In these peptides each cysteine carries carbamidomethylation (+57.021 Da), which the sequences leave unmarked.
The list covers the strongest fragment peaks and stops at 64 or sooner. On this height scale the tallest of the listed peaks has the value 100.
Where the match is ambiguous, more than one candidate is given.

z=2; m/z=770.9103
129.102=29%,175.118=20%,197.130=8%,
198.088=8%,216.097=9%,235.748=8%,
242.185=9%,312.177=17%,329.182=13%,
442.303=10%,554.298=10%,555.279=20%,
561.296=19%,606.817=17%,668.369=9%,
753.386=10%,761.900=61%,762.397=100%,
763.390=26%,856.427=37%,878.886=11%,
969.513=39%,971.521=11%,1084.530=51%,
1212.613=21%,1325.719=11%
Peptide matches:
1. QSIKDISSEQLHR [99%]
Mods: none
Chemical formula: C64H109N21O23
Precursor mass error: +3.6 ppm
Bonds covered: 7 of 12
From protein: Short chain dehydrogenase (BATR1942_20815, A0ABN3ZJG4)
Position in protein: 135-147
What each peak is: 175.118 -> y1, 198.088 -> b2-H2O, 216.097 -> b2, 242.185 -> internal IK, 312.177 -> y2, 329.182 -> b3, 554.298 -> b5-H2O, 555.279 -> b5-NH3, 606.817 -> y10++, 668.369 -> b6-NH3, 761.900 -> parent-H2O++, 762.397 -> parent-NH3++, 856.427 -> y7, 969.513 -> y8, 1084.530 -> y9, 1212.613 -> y10, 1325.719 -> y11

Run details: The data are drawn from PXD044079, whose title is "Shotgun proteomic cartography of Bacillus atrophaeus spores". The origin of the sample is Bacillus atrophaeus ATCC 9372. Sample details: strain: ATCC 9372; material: spores; extract: SDS-PAGE single band, trypsin digest. Digestion was done with trypsin. For these measurements the instrument was Q Exactive HF.